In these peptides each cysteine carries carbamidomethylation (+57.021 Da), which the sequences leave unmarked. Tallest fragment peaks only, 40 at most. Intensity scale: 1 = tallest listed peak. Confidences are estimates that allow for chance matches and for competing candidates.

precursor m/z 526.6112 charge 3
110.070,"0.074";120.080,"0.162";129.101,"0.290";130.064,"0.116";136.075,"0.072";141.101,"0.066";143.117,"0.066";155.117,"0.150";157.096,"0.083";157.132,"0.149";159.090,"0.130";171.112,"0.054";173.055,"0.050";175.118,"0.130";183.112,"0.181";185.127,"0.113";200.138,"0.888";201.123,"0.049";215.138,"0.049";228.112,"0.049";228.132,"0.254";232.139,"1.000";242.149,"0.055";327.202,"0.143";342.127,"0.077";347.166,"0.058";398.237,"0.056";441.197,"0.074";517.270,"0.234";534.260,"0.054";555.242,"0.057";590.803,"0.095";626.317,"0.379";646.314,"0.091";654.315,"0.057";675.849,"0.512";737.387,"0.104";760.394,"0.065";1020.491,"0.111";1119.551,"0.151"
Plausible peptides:
1. NLVAIQSALEAVDGR, carrying a sodium ion in place of a proton (+21.982 Da) at an undetermined site | 90%
From protein: Small ribosomal subunit protein uS4 (rpsD, A0A0K2G9P3)
Location: 153-167
Species: Nitrospira moscoviensis
Precursor neutral mass: 1576.812 Da
Peak annotations: 232.139 -> y2+, 200.138 -> a2+, 675.849 -> y13++, 626.317 -> y12++, 228.132 -> b2+, 517.270 -> y5+, 157.132 -> internal AI-CO, 327.202 -> b3+, 175.118 -> y1+, 185.127 -> internal AI, 590.803 -> y11++, 143.117 -> internal VA-CO, 347.166 -> y3+, 398.237 -> b4+, 242.149 -> internal IQ, 534.260 -> y10++, 171.112 -> internal VA, 173.055 -> internal DG

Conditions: Sample source (organism): Nitrospira moscoviensis. The sample: run type: fraction series; strain: M-1; genome: NZ_CP011801.1; material: cells; medium: NOB mineral salts medium with nitrite; setting: membrane bioreactor, steady state; extract: soluble protein fraction, high pH reversed-phase fractionated; fraction: high pH fraction 6. Digestion: trypsin. Instrument used: Q Exactive.